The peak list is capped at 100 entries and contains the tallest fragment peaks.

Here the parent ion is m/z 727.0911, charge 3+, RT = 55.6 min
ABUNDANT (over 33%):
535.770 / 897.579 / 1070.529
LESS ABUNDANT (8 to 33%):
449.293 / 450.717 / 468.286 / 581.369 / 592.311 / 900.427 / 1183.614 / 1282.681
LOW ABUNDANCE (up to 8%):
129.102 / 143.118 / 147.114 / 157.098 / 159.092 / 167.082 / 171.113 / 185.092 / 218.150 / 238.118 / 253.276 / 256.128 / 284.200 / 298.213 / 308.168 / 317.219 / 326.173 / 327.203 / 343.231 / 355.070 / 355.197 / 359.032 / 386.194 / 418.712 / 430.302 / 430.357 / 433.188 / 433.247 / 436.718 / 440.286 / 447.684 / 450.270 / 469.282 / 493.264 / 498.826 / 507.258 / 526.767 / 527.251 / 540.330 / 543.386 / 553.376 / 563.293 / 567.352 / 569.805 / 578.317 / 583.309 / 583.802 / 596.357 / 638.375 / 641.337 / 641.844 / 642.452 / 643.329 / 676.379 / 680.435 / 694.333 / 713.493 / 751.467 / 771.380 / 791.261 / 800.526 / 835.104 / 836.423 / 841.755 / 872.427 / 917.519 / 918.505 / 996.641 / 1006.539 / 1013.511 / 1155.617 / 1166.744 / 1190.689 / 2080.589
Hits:
1. M(ox)ERPLQELGLVPSAVLIVAK (confidence 0.99)
Modified residues: oxidation on M1; Explained intensity: 82%; From protein: UBX domain-containing protein 1 (UBXN1, Q04323); Protein positions: 274-293; Protein's organism: Homo sapiens
Fragment matches: y1-H2O at 129.102, internal LG-CO at 143.118, y1 at 147.114, internal PS-CO at 157.098, internal PS-H2O at 167.082, internal LG at 171.113, internal PS at 185.092, y2 at 218.150, internal PSA-H2O at 238.118, internal PSA at 256.128, internal LGL at 284.200, y3 at 317.219, internal VPSA at 355.197, b6²⁺ at 386.194, y4 at 430.302, b3 at 433.188, y9-H2O²⁺ at 440.286, y9²⁺ at 449.293, b7²⁺ at 450.717, y10²⁺ at 498.826, b8²⁺ at 507.258, b9-H2O²⁺ at 526.767, b9-NH3²⁺ at 527.251, b9²⁺ at 535.770, y5 at 543.386, internal PSAVLI at 581.369, b10-H2O²⁺ at 583.309, b10-NH3²⁺ at 583.802, b10²⁺ at 592.311, b11²⁺ at 641.844, y6 at 642.452, b5 at 643.329, y7 at 713.493, b6 at 771.380, y8 at 800.526, b7-CH4SO at 836.423, a7 at 872.427, y9 at 897.579, b7 at 900.427, y10 at 996.641, b8 at 1013.511, b9 at 1070.529, a10 at 1155.617, y12 at 1166.744, b10 at 1183.614, b11 at 1282.681

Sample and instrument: Organism(s): Homo sapiens. How were the ions fragmented? By HCD.